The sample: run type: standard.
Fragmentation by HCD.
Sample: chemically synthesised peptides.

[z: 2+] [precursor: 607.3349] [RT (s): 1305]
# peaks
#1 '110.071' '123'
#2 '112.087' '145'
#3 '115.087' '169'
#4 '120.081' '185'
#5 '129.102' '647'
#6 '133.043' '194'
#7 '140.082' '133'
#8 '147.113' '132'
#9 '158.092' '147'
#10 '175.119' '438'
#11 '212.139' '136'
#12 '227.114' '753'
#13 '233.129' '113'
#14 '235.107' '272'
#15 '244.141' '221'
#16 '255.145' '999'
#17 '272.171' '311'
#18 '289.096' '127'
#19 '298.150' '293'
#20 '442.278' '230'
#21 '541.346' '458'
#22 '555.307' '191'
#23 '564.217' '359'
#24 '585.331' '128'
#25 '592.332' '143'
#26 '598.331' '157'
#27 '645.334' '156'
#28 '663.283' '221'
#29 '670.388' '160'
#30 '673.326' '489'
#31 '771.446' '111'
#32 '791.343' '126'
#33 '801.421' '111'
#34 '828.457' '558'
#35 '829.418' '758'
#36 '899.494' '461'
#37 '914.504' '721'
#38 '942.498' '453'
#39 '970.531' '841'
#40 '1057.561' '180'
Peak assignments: 112.087 is imm(R-NH3); 158.092 is y1-NH3; 175.119 is y1; 227.114 is b2-NH3; 244.141 is b2; 255.145 is y2-NH3; 272.171 is y2; 298.150 is b3-NH3; 442.278 is y4; 541.346 is y5; 555.307 is y11-NH3++; 598.331 is precursor-H2O++; 645.334 is a7; 670.388 is y6; 673.326 is b7; 801.421 is a9; 828.457 is y8; 829.418 is b9; 899.494 is y9; 914.504 is a10; 942.498 is b10; 970.531 is y10
Peptide matches:
1. SRAAGTEVGLPR, 0.99
Molecular formula: C50H88N18O17 | Calculated mass: 1212.6575 Da | Precursor error: -1.8 ppm | Bonds covered: 9 of 11 | Precursor neutral mass: 1212.655 Da | Residues whose order the peaks leave open: S1-R2, G5-T6